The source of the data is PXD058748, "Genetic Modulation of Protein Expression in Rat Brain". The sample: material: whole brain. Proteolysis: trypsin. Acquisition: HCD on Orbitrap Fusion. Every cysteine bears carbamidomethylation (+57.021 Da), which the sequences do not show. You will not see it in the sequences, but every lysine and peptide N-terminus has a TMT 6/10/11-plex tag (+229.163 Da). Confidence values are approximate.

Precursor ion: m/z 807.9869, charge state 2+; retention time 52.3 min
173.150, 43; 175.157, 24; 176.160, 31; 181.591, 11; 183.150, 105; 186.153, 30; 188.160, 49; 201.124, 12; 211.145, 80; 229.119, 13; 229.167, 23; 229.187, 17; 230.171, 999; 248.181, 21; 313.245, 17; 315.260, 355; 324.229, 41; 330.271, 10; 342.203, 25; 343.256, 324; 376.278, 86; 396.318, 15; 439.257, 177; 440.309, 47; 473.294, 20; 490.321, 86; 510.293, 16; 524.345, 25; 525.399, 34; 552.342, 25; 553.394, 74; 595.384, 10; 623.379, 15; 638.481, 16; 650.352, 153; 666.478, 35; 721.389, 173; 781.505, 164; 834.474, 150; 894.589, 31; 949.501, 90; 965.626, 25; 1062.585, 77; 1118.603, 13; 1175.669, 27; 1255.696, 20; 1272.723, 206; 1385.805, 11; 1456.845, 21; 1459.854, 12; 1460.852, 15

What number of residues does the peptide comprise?
10 amino acid residues.

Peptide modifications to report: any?
No, none to report.

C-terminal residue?
K (lysine).

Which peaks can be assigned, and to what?
ion	m/z
tag ion	230.171
a1	315.260
b1	343.256
y9	1272.723
int PLLD	439.257
y4	721.389
b5	781.505
y3	650.352
y5	834.474
int PL-CO	183.150
y6	949.501
y1	376.278
y2	490.321
int PL	211.145
y7	1062.585
b3	553.394
b2	440.309
int PLL	324.229
b4	666.478
a3	525.399
b6	894.589
y8	1175.669
b7	965.626
int PLLDI	552.342
int LLD	342.203
y2-NH3	473.294
y9-NH3	1255.696
a4	638.481
int PLLDIA	623.379
int LD	229.119
int LD-CO	201.124

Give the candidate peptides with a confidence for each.
LPLLDIACNK
Probability: 0.99

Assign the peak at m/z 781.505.
The annotation at m/z 781.505 is b5, which stands for the first 5 residues (LPLLD), charge 1+.

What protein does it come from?
Phytanoyl-CoA hydroxylase-interacting protein (Phyhip, Q568Z9), residues 254 to 263.